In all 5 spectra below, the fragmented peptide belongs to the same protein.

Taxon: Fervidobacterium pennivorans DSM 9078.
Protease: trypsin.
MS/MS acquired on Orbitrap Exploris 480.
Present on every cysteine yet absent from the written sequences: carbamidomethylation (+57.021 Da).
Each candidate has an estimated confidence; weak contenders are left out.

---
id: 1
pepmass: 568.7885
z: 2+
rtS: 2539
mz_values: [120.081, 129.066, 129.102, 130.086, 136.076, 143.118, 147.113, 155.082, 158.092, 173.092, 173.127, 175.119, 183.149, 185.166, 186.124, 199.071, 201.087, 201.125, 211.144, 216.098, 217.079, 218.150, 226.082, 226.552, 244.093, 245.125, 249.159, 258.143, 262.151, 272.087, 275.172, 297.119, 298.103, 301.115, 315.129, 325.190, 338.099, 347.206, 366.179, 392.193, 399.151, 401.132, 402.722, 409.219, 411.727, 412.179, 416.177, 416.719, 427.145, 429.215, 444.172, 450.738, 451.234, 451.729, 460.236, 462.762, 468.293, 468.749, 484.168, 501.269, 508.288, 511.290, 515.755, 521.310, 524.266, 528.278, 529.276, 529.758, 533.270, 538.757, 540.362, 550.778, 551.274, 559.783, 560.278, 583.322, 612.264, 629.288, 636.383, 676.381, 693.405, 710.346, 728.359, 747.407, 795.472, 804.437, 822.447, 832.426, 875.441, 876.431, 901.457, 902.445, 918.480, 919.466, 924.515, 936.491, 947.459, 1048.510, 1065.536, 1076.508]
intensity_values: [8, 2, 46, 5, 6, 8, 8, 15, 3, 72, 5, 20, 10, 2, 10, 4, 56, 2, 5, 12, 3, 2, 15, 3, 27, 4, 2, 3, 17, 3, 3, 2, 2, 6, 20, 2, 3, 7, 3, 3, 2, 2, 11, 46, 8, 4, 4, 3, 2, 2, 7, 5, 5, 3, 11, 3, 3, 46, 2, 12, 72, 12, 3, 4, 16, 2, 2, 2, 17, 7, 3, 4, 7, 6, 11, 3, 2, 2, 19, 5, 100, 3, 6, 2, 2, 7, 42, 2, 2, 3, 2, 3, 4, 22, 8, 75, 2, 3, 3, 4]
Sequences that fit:
- AENEGKVFSR (0.99)
Fragment annotation: {"120.08": "F immonium", "158.09": "y1-NH3+", "173.09": "a2+", "175.12": "y1+", "186.12": "internal-GK", "201.09": "b2+", "216.10": "internal-EN-CO", "226.08": "internal-EN-H2O", "244.09": "internal-EN", "245.13": "y2-NH3+", "262.15": "y2+", "297.12": "b3-H2O+", "298.10": "b3-NH3+", "301.12": "internal-NEG", "315.13": "b3+", "347.21": "y6++", "392.19": "y3-NH3+", "402.72": "y7-H2O++", "409.22": "y3+", "411.73": "y7++", "416.18": "a4+", "427.15": "b4-NH3+", "429.22": "b8-H2O++", "444.17": "b4+", "460.24": "y8-NH3++", "468.75": "y8++", "484.17": "b5-NH3+", "508.29": "y4+", "524.27": "y9-H2O++", "533.27": "y9++", "559.78": "parent-H2O++", "560.28": "parent-NH3++", "612.26": "b6-NH3+", "629.29": "b6+", "636.38": "y5+", "676.38": "y6-NH3+", "693.41": "y6+", "710.35": "b7-H2O+", "728.36": "b7+", "804.44": "y7-H2O+", "822.45": "y7+", "918.48": "y8-H2O+", "919.47": "y8-NH3+", "936.49": "y8+", "1048.51": "y9-NH3+", "1065.54": "y9+"}

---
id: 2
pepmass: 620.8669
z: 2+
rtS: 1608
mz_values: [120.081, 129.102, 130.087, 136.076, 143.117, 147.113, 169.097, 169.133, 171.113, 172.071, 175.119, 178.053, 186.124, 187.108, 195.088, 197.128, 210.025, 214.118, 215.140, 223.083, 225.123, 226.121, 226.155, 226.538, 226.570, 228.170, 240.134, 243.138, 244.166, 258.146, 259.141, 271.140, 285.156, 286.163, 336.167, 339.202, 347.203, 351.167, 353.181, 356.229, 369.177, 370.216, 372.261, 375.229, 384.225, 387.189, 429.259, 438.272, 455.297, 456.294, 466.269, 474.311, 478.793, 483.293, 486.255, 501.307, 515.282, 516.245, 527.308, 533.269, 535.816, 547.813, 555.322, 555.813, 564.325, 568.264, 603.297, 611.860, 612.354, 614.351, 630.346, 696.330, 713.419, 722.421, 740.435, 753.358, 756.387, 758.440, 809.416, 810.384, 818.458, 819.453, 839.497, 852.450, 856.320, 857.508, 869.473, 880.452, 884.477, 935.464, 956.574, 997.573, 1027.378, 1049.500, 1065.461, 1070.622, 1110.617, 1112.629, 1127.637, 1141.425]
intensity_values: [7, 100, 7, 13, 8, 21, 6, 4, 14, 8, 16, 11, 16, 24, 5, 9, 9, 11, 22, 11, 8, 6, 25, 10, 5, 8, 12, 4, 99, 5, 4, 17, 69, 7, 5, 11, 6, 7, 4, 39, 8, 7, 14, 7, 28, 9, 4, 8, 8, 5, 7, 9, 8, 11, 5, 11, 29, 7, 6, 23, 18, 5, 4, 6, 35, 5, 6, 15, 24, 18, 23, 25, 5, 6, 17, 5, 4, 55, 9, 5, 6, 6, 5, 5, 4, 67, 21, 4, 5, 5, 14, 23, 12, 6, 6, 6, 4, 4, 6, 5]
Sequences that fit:
- LGNVVKEEKPK (0.99)
Fragment annotation: {"129.10": "y1-H2O+", "130.09": "y1-NH3+", "143.12": "a2+", "147.11": "y1+", "171.11": "b2+", "172.07": "internal-GN", "186.12": "internal-NV-CO", "214.12": "internal-NV", "226.16": "y2-H2O+", "228.17": "internal-VK", "240.13": "internal-KE-H2O", "244.17": "y2+", "258.15": "internal-KE", "271.14": "internal-GNV", "285.16": "b3+", "356.23": "a4+", "369.18": "internal-KEE-H2O", "372.26": "y3+", "384.23": "b4+", "387.19": "internal-KEE", "429.26": "y7++", "455.30": "a5+", "466.27": "b5-NH3+", "478.79": "y8++", "483.29": "b5+", "486.26": "internal-VKEE", "501.31": "y4+", "515.28": "internal-KEEK", "535.82": "y9++", "547.81": "b10++", "555.32": "y10-H2O++", "555.81": "y10-NH3++", "564.33": "y10++", "611.86": "parent-H2O++", "612.35": "parent-NH3++", "630.35": "y5+", "722.42": "b7-H2O+", "740.44": "b7+", "758.44": "y6+", "839.50": "y7-H2O+", "852.45": "b8-NH3+", "857.51": "y7+", "869.47": "b8+", "956.57": "y8+", "997.57": "b9+", "1070.62": "y9+", "1110.62": "y10-NH3+", "1127.64": "y10+"}

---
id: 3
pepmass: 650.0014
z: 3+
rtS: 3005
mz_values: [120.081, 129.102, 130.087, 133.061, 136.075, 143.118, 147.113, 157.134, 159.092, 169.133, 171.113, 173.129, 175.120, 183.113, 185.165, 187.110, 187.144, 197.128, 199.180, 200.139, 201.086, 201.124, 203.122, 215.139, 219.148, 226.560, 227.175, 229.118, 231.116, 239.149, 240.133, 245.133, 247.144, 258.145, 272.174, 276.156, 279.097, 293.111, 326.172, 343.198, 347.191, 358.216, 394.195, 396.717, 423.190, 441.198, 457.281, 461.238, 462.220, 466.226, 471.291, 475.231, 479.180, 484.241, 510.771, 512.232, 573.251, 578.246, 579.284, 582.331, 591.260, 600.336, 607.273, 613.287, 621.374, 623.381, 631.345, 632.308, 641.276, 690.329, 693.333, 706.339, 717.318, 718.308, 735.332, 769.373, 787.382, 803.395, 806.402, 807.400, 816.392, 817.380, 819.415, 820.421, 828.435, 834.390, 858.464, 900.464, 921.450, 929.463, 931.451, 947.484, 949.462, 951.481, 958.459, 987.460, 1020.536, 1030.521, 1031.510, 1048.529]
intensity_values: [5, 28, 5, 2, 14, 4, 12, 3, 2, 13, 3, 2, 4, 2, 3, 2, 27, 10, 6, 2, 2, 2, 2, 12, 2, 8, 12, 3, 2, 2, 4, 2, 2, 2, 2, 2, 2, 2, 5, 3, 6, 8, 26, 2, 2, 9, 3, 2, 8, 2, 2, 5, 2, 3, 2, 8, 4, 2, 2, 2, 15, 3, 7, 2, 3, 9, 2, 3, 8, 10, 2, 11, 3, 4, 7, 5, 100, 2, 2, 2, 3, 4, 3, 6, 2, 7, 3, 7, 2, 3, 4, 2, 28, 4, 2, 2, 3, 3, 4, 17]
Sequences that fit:
- TLQKEGYEVIPVEDAEK (0.99)
Fragment annotation: {"129.10": "y1-H2O+", "130.09": "y1-NH3+", "136.08": "Y immonium", "147.11": "y1+", "187.14": "a2+", "197.13": "b2-H2O+", "201.09": "internal-AE", "201.12": "internal-EV-CO", "215.14": "b2+", "229.12": "internal-EV", "258.15": "y2-H2O+", "276.16": "y2+", "293.11": "internal-YE", "326.17": "b3-NH3+", "343.20": "b3+", "347.19": "y3+", "394.20": "y7++", "441.20": "internal-PVED", "462.22": "y4+", "466.23": "b8-H2O++", "471.29": "b4+", "475.23": "b8++", "479.18": "internal-EGYE", "512.23": "internal-PVEDA", "573.25": "y5-H2O+", "582.33": "b5-H2O+", "591.26": "y5+", "600.34": "b5+", "641.28": "internal-PVEDAE", "690.33": "y6+", "769.37": "y7-H2O+", "787.38": "y7+", "803.40": "y14++", "820.42": "b7+", "900.46": "y8+", "931.45": "b8-H2O+", "949.46": "b8+", "1020.54": "a9+", "1030.52": "b9-H2O+", "1031.51": "b9-NH3+", "1048.53": "b9+"}

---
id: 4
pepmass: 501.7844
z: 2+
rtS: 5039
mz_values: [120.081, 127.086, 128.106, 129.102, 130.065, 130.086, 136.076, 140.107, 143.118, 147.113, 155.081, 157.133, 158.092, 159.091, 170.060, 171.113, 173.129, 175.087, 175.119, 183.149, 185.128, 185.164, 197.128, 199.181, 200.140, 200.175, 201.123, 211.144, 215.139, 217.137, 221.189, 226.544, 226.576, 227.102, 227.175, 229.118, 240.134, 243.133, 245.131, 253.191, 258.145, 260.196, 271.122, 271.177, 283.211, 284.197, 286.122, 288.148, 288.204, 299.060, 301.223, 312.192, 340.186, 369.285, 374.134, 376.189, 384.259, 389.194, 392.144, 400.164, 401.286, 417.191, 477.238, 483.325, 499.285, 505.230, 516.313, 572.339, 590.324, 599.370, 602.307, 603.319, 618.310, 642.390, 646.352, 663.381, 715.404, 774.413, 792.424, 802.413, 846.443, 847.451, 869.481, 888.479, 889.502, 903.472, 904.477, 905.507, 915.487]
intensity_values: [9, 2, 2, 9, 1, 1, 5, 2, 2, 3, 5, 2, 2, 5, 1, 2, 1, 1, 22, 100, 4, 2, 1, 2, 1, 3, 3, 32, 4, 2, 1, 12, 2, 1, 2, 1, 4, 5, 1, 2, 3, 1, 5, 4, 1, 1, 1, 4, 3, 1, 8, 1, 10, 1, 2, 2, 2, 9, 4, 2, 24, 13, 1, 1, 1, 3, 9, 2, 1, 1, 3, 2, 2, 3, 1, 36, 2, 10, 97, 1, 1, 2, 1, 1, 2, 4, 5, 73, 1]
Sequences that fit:
- PLEFDLLR (0.99)
Fragment annotation: {"120.08": "F immonium", "158.09": "y1-NH3+", "175.12": "y1+", "183.15": "a2+", "199.18": "internal-LL-CO", "201.12": "internal-DL-CO", "211.14": "b2+", "215.14": "internal-LE-CO", "227.18": "internal-LL", "229.12": "internal-DL", "243.13": "internal-LE", "271.18": "y2-NH3+", "288.20": "y2+", "312.19": "a3+", "340.19": "b3+", "374.13": "internal-EFD-H2O", "376.19": "internal-FDL", "384.26": "y3-NH3+", "392.14": "internal-EFD", "401.29": "y3+", "499.29": "y4-NH3+", "505.23": "internal-LEFD", "516.31": "y4+", "646.35": "y5-NH3+", "663.38": "y5+", "774.41": "y6-H2O+", "792.42": "y6+", "888.48": "y7-NH3+", "905.51": "y7+"}

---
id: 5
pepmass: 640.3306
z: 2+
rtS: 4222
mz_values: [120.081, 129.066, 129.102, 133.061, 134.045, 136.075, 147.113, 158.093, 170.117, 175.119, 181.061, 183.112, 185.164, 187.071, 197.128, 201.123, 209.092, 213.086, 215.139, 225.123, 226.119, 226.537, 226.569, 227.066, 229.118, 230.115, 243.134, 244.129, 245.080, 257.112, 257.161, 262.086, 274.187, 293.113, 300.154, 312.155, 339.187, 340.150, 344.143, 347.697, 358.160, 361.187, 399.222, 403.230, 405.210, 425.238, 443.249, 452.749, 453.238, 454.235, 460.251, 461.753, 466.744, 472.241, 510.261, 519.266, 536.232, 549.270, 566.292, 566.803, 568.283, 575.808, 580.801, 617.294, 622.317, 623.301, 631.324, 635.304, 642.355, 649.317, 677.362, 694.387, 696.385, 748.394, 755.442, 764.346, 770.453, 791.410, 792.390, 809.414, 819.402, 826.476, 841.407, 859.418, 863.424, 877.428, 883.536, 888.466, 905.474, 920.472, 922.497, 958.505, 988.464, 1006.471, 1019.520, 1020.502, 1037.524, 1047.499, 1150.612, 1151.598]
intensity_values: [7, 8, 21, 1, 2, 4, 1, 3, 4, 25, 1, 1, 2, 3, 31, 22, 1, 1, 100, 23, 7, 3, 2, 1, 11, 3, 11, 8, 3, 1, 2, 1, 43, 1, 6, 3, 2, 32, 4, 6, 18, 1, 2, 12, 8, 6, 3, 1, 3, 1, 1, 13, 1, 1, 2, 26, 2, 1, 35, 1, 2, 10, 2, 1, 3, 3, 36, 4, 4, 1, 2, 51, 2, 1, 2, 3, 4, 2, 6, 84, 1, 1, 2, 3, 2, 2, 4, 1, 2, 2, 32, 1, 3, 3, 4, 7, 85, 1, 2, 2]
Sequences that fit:
- EIDIDKYEVR (0.99)
Fragment annotation: {"136.08": "Y immonium", "158.09": "y1-NH3+", "175.12": "y1+", "201.12": "internal-ID-CO", "215.14": "a2+", "225.12": "b2-H2O+", "229.12": "internal-ID", "243.13": "b2+", "244.13": "internal-DK", "257.16": "y2-NH3+", "274.19": "y2+", "293.11": "internal-YE", "339.19": "y5-NH3++", "340.15": "b3-H2O+", "344.14": "internal-DID", "347.70": "y5++", "358.16": "b3+", "403.23": "y3+", "405.21": "y6++", "452.75": "y7-H2O++", "453.24": "b4-H2O+", "461.75": "y7++", "472.24": "internal-DIDK", "510.26": "y8-H2O++", "519.27": "y8++", "536.23": "internal-DKYE", "549.27": "y4-NH3+", "566.29": "y4+", "566.80": "y9-H2O++", "575.81": "y9++", "631.32": "parent-H2O++", "677.36": "y5-NH3+", "694.39": "y5+", "791.41": "y6-H2O+", "792.39": "y6-NH3+", "809.41": "y6+", "859.42": "b7-H2O+", "877.43": "b7+", "905.47": "y7-NH3+", "922.50": "y7+", "988.46": "b8-H2O+", "1006.47": "b8+", "1019.52": "y8-H2O+", "1020.50": "y8-NH3+", "1037.52": "y8+", "1150.61": "y9+"}

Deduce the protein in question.
Response regulator with CheY-like receiver domain and winged-helix DNA-binding domain (Ferpe_0080, H9U9P9).

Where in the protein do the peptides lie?
TLQKEGYEVIPVEDAEK (22-38), LGNVVKEEKPK (126-136), EIDIDKYEVR (144-153), PLEFDLLR (163-170), AENEGKVFSR (173-182).

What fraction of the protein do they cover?
Sequence coverage: 56/240 residues, 23%.